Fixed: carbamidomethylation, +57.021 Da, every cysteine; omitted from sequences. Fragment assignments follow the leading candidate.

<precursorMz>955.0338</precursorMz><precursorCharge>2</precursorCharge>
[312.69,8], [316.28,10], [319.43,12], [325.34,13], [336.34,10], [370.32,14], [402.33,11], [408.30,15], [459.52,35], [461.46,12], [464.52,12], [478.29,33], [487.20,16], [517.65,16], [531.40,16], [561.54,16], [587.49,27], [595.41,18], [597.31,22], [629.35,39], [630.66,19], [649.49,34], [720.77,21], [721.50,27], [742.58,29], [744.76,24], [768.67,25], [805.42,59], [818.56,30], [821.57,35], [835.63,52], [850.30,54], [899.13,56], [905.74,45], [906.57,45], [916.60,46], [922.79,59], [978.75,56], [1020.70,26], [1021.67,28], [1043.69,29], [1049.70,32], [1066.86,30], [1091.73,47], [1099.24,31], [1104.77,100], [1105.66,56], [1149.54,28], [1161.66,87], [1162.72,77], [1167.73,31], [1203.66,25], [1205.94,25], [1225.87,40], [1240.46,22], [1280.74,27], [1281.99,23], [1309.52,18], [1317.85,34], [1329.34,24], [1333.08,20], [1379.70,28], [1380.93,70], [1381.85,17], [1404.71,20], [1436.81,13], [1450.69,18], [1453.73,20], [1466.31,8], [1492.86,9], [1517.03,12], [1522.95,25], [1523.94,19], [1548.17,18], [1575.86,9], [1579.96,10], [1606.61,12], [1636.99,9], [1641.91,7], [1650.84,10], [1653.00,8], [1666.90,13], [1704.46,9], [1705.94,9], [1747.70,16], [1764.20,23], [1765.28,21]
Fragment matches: 316.28 b3-H2O; 459.52 y4; 629.35 y6; 649.49 b6; 742.58 y7; 805.42 b8; 905.74 y8; 1104.77 y11; 1105.66 y11 M+1; 1161.66 y12; 1162.72 y12 M+1; 1167.73 b12; 1280.74 b13; 1379.70 b14; 1575.86 y16
ID: AVYLMAVGGAAYLVAQAIK
Match confidence: 99%
Precursor mass error: -0.7 ppm; Matched intensity: 28%; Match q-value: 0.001; Order not shown by the fragments: A1-Y3, L4-A6, G9-A11, Q16-K19

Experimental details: enzyme=trypsin. The instrument in this experiment was LTQ Orbitrap Velos. Low-resolution MS/MS; allow 0.5 m/z on fragment masses.